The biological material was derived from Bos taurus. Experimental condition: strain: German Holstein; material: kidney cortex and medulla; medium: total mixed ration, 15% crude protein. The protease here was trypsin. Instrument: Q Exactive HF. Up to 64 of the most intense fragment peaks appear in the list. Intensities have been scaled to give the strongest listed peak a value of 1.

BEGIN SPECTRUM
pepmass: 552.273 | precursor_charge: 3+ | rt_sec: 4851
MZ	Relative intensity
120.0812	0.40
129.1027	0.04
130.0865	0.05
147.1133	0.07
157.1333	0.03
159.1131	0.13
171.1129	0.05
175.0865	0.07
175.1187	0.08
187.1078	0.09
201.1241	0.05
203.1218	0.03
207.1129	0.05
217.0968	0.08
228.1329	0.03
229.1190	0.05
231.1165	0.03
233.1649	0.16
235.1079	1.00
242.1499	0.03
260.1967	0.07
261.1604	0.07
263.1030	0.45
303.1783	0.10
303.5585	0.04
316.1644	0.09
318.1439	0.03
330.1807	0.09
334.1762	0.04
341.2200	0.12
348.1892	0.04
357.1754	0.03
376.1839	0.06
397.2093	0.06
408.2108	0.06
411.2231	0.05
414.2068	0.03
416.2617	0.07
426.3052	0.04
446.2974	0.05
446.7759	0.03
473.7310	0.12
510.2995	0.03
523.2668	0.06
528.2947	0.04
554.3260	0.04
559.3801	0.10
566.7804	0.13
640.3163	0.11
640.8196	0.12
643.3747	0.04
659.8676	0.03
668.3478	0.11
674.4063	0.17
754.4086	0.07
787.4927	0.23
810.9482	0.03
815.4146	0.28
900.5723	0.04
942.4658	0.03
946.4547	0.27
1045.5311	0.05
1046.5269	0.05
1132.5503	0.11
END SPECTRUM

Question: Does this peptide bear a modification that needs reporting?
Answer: No, nothing to report.

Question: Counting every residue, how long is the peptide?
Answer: The peptide is 13 residues long.

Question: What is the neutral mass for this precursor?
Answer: Multiplying (m/z − 1.00728) by 3 gives a neutral mass of 1653.797 Da.

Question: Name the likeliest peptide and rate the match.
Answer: DFLFSVMFDHIQR
Conf.: confident, 99%

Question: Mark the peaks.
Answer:
  120.0812 imm(F)
  159.1131 int. SV-CO
  175.1187 y1
  187.1078 int. SV
  203.1218 int. VM-CO
  231.1165 int. VM
  233.1649 int. FL-CO
  235.1079 a2
  242.1499 int. IQ
  261.1604 int. FL
  263.1030 b2
  303.1783 y2
  316.1644 int. FSV-H2O
  334.1762 int. FSV
  348.1892 a3
  376.1839 b3
  408.2108 y6^2+
  416.2617 y3
  473.7310 y7^2+
  523.2668 y8^2+
  566.7804 y9^2+
  640.3163 y10^2+
  640.8196 y10^2+ isotope
  668.3478 y5
  815.4146 y6
  946.4547 y7
  1045.5311 y8
  1046.5269 y8 isotope
  1132.5503 y9
Probable co-eluting peptide: IGVAIGDQILDLSVIK, charge 3, m/z 552.00; its peaks: y1 147.1133, b2 171.1129, y2 260.1967, b4 341.2200, y4 446.2974, y5 559.3801, y6 674.4063, b8 754.4086, y7 787.4927, y8 900.5723